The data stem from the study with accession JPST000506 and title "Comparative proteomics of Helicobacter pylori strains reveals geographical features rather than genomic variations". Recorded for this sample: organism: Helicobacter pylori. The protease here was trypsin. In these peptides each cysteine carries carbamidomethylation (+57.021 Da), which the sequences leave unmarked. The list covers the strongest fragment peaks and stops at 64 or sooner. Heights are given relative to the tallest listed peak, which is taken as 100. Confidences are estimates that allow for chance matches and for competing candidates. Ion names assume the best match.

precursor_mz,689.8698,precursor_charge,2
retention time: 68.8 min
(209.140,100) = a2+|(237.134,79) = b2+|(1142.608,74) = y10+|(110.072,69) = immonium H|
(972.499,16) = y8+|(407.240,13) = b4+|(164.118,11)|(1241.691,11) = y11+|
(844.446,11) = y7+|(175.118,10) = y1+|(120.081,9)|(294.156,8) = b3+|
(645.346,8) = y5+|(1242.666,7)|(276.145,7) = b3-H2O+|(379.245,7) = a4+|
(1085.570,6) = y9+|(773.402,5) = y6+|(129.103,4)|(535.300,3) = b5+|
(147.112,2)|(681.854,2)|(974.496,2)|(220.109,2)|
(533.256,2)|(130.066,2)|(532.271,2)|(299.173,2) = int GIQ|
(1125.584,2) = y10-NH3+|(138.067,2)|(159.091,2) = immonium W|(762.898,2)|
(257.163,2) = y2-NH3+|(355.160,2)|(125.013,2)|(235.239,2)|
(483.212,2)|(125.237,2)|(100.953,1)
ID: HVGIQAQANWVR (near certain, 99%)
PTMs: none | Formula: C61H95N21O16 | Theoretical neutral mass: 1377.7266 Da | Precursor mass error: -1.1 ppm | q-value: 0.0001 | Order not fixed by the main ion series: A8-V11